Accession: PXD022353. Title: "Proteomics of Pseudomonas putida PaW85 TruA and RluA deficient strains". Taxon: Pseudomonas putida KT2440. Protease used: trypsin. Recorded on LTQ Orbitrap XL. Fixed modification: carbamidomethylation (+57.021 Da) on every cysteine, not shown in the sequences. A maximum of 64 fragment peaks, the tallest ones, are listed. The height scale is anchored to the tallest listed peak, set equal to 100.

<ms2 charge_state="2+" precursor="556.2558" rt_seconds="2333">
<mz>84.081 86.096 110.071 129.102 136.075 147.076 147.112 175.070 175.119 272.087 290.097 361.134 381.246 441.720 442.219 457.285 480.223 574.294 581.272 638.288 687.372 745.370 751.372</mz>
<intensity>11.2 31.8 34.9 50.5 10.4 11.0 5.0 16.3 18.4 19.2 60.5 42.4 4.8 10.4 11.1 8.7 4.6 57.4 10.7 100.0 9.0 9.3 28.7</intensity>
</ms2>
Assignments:
m/z 175.119: y1 +R
m/z 480.223: y4 +TM[Oxidation]G
m/z 581.272: y5 +T
m/z 638.288: y6 +G
m/z 751.372: y7 +L
m/z 175.070: b2 +SS
m/z 290.097: b3 +D
m/z 361.134: b4 +A
m/z 574.294: y6-CH4SO
m/z 687.372: y7-CH4SO
m/z 272.087: b3-H2O
m/z 147.076: a2
m/z 86.096: Imm-L/I
Potential peptides:
1. SSDALGTTM[Oxidation]GR [99%]
PTMs: oxidation on M9
Theoretical neutral mass: 1110.4975 Da
Error: -0.4 ppm
Explained intensity: 72%
Cleavages seen: 7 of 10
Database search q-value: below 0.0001
Species: Pseudomonas putida
Order taken from the database: T8-G10